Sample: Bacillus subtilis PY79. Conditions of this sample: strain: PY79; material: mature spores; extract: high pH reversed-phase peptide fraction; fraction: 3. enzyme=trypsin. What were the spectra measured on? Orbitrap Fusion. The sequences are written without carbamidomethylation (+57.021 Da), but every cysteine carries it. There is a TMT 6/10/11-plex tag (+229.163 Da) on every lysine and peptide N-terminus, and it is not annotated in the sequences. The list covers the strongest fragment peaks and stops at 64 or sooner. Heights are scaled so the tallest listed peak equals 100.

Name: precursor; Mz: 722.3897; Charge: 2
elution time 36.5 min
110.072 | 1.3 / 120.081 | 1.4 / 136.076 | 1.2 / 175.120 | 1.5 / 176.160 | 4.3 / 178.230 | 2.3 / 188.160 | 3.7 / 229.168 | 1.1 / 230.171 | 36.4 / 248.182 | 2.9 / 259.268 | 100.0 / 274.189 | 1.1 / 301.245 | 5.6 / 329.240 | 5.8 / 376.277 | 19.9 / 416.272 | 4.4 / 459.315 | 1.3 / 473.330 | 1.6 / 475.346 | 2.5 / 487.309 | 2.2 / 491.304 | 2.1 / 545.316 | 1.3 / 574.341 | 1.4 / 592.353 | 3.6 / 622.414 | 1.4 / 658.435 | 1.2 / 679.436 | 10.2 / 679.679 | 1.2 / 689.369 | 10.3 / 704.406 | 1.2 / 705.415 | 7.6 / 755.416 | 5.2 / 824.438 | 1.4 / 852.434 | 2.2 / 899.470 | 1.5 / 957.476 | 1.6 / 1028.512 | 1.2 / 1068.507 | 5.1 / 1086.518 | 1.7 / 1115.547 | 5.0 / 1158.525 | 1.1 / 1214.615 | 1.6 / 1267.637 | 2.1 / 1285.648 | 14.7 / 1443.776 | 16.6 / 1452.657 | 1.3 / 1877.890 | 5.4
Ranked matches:
1) VSASDYTDK: 99%
Mods: only the fixed ones
Chemical formula: C57[13C]8H104N12[15N]2O22
Theoretical neutral mass: 1442.7659 Da
Mass error: -0.7 ppm
Protein: NADPH dehydrogenase (namA, P54550)
Position in protein: 216-224
Taxon: Bacillus subtilis
Neutral mass: 1442.765 Da
Order not fixed by the main ion series: none
Marked peaks: {"y(1)": 376.277, "y(2)": 491.304, "y(3)": 592.353, "y(4)": 755.416, "y(6)": 957.476, "y(7)": 1028.512, "y(8)": 1115.547, "b(1)": 329.240, "b(2)": 416.272, "b(3)": 487.309, "b(4)": 574.341, "b(5)": 689.369, "b(6)": 852.434, "b(8)": 1068.507, "a(1)": 301.245, "a(3)": 459.315, "a(6)": 824.438, "precursor": 1443.776, "imm. Y": 136.076, "tag ion": 230.171}